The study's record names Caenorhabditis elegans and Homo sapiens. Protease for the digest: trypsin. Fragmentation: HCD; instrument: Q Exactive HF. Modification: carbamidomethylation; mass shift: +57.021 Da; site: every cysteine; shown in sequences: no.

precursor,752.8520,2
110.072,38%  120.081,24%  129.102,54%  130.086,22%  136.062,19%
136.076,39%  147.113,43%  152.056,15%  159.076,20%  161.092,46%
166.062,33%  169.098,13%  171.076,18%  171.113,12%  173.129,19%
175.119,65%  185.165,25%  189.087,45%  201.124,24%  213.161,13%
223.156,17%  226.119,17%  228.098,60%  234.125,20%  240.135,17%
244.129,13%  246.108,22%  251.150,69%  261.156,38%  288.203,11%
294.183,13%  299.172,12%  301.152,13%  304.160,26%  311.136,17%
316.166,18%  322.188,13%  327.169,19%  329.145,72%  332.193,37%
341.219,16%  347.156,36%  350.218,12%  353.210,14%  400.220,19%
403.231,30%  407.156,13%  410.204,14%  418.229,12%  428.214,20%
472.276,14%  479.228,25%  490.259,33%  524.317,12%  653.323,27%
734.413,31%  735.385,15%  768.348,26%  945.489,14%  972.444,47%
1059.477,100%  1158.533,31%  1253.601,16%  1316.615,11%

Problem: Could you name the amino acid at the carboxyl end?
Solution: K, that is, lysine.

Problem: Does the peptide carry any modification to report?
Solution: No, none.

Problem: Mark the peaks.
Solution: 147.11: y1+, 261.16: y2+, 332.19: y3+, 403.23: y4+, 490.26: y5+, 653.32: y6+, 768.35: y7+, 972.44: y9+, 1059.48: y10+, 1158.53: y11+, 1316.62: y13+, 189.09: b2+, 246.11: b3+, 347.16: b4+, 129.10: y1-H2O+, 130.09: y1-NH3+, 244.13: y2-NH3+, 171.08: b2-H2O+, 228.10: b3-H2O+, 329.15: b4-H2O+, 428.21: b5-H2O+, 161.09: a2+, 159.08: internal-GT, 173.13: internal-TV-CO, 201.12: internal-TV, 407.16: internal-SGFD, 120.08: immonium F, 136.08: immonium Y

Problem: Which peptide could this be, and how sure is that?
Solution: TSGTVSGFDYSAANK
Probability correct: 99%